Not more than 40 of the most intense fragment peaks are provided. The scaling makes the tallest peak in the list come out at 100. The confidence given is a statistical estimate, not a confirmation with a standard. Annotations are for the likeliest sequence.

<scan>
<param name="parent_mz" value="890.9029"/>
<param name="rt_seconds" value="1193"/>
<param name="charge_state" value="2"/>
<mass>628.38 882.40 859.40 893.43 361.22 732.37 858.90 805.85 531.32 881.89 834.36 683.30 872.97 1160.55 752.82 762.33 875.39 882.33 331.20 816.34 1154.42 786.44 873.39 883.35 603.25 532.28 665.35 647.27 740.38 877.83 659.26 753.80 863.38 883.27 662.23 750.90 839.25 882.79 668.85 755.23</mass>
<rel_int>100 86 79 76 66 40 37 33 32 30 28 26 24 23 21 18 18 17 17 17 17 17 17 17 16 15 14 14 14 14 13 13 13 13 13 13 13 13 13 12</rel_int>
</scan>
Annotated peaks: 628.38 is y6 | 882.40 is precursor-NH3 2+ | 361.22 is y3 | 858.90 is precursor-CH4SO 2+ | 805.85 is y16 2+ | 531.32 is y5 | 881.89 is precursor-H2O 2+ | 834.36 is y17 2+ | 1160.55 is y12 | 762.33 is y15 2+ | 816.34 is b9-CH4SO | 786.44 is y8 | 603.25 is b6-H2O
Sequences that fit: {"LGSTDM[Oxidation]GSDDGTPAVSVR": "90%"}
Modifications: oxidation on M6
Theoretical neutral mass: 1779.7945 Da
Bonds covered: 8 of 17
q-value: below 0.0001
Source protein: DNA topoisomerase (ATP-hydrolyzing) (gyrB_1, A0AAC9CWJ5)
Location: 317-334
Precursor neutral mass: 1779.791 Da
Order not shown by the fragments: T4-M6, G7-D10, G11-T12, A14-V15, S16-R18

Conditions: Sample species: Flavobacterium sp. F52. Sample details: material: whole cells; medium: minimal A medium with glucose. Enzyme: trypsin. Spectra were acquired on Orbitrap Fusion.